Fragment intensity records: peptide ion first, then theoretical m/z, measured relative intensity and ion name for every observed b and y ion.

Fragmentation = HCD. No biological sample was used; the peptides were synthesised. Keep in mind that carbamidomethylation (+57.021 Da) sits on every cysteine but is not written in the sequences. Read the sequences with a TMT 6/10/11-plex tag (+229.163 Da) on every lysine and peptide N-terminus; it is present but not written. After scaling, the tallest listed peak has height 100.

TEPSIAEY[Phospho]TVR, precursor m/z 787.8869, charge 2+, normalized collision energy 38
175.12 ... 70 y1
274.19 ... 13 y2
331.22 ... 47 b1
375.24 ... 6 y3
460.26 ... 100 b2
557.31 ... 4 b3
558.26 ... 1 y9++
618.26 ... 21 y4
644.35 ... 22 b4
757.43 ... 32 b5
818.34 ... 24 y6
828.47 ... 28 b6
931.43 ... 8 y7
957.51 ... 24 b7
1018.46 ... 10 y8
1115.51 ... 67 y9
1200.54 ... 6 b8
1244.56 ... 4 y10
1301.59 ... 6 b9
1400.65 ... 10 b10

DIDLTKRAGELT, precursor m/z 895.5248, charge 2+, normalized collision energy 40
120.07 ... 2 y1
233.15 ... 4 y2
345.20 ... 100 b1
458.28 ... 13 b2
502.31 ... 5 y7++
572.85 ... 4 b6++
573.31 ... 84 b3
609.37 ... 25 y9++
646.35 ... 6 y6
650.90 ... 8 b7++
714.93 ... 4 b9++
723.43 ... 24 y11++
779.45 ... 23 b10++
787.44 ... 8 b5
836.00 ... 5 b11++
1003.61 ... 6 y7
1104.66 ... 7 y8
1144.70 ... 3 b6
1217.74 ... 24 y9
1332.77 ... 5 y10
1428.86 ... 3 b9
1445.85 ... 14 y11

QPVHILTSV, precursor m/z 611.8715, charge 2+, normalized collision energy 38
205.12 ... 4 y2
306.17 ... 1 y3
346.21 ... 100 b4++
358.23 ... 9 b1
402.75 ... 22 b5++
455.28 ... 2 b2
459.29 ... 5 b6++
509.82 ... 1 b7++
553.33 ... 2 b8++
554.35 ... 32 b3
691.41 ... 17 b4
804.49 ... 2 b5

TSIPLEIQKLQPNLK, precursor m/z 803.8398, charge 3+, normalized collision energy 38
331.22 ... 25 b1
350.73 ... 2 y4++
376.28 ... 34 y1
418.25 ... 67 b2
489.36 ... 13 y2
531.33 ... 72 b3
603.40 ... 9 y3
628.39 ... 3 b4
649.93 ... 8 y7++
700.46 ... 100 y4
713.96 ... 9 y8++
734.96 ... 33 b9++
741.47 ... 8 b5
770.50 ... 11 y9++
791.50 ... 21 b10++
828.51 ... 14 y5
835.02 ... 5 y10++
855.53 ... 33 b11++
870.51 ... 17 b6
891.57 ... 3 y11++
940.09 ... 37 y12++
941.60 ... 13 y6
961.08 ... 4 b13++
983.60 ... 7 b7
996.63 ... 3 y13++
1017.62 ... 3 b14++
1040.15 ... 4 y14++
1111.66 ... 5 b8
1298.86 ... 2 y7
1426.91 ... 2 y8

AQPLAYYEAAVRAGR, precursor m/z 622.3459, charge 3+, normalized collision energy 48
175.12 ... 14 y1
232.14 ... 4 y2
279.68 ... 1 y5++
301.21 ... 38 b1
303.18 ... 12 y3
315.20 ... 1 y6++
350.71 ... 9 y7++
429.27 ... 100 b2
496.77 ... 1 y9++
526.32 ... 6 b3
613.82 ... 1 y11++
629.38 ... 1 y6
639.40 ... 16 b4
700.42 ... 2 y7
710.44 ... 15 b5
718.89 ... 1 y13++
829.46 ... 1 y8
873.50 ... 3 b6

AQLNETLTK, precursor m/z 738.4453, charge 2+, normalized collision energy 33
301.21 ... 32 b1
376.28 ... 100 y1
429.27 ... 66 b2
477.32 ... 89 y2
542.35 ... 29 b3
590.41 ... 23 y3
656.39 ... 23 b4
691.46 ... 68 y4
785.44 ... 64 b5
820.50 ... 30 y5
886.48 ... 33 b6
934.54 ... 55 y6
999.57 ... 23 b7
1100.61 ... 35 b8
1175.68 ... 35 y8

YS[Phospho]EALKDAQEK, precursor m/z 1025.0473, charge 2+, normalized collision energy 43
376.28 ... 100 y1
393.23 ... 48 b1
505.32 ... 35 y2
588.85 ... 3 y6++
633.38 ... 20 y3
680.91 ... 4 y8++
704.41 ... 76 y4
760.31 ... 3 b4
819.44 ... 21 y5
1176.70 ... 7 y6